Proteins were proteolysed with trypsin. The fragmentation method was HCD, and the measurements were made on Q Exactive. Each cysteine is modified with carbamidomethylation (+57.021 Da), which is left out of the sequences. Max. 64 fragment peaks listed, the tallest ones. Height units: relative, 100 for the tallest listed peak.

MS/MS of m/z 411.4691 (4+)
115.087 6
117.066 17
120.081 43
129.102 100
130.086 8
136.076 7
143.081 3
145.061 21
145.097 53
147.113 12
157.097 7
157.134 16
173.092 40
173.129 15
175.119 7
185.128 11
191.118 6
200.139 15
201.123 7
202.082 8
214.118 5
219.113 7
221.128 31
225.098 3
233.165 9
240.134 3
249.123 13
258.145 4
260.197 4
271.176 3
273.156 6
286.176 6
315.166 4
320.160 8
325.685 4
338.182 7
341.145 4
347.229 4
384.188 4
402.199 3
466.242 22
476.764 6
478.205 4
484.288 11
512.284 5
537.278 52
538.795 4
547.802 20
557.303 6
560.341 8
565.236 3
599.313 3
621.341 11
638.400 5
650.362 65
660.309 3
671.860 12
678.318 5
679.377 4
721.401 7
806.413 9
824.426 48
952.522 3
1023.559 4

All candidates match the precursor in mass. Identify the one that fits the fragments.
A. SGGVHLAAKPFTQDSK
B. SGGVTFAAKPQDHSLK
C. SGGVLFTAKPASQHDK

Best fit: B
Matches among the b and y ions: 5 for A, 17 for B and 5 for C.

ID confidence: 0.99
Ion assignments: a2+ (117.066) | imm(F) (120.081) | y1-H2O+ (129.102) | y1-NH3+ (130.086) | b2+ (145.061) | y1+ (147.113) | b3+ (202.082) | int. GGV (214.118) | int. GVT-H2O (240.134) | int. GVT (258.145) | y2+ (260.197) | int. AAK (271.176) | int. GGVT (315.166) | int. TFA (320.160) | int. HSL (338.182) | int. PQD (341.145) | y3+ (347.229) | b5-H2O+ (384.188) | b5+ (402.199) | y8++ (476.764) | int. PQDH (478.205) | y4+ (484.288) | y9++ (512.284) | y10-H2O++ (538.795) | y10++ (547.802) | int. PQDHS (565.236) | y5+ (599.313) | y11++ (621.341) | y12++ (671.860) | int. PQDHSL (678.318) | y13++ (721.401) | y7-H2O+ (806.413) | y7+ (824.426) | y8+ (952.522) | y9+ (1023.559)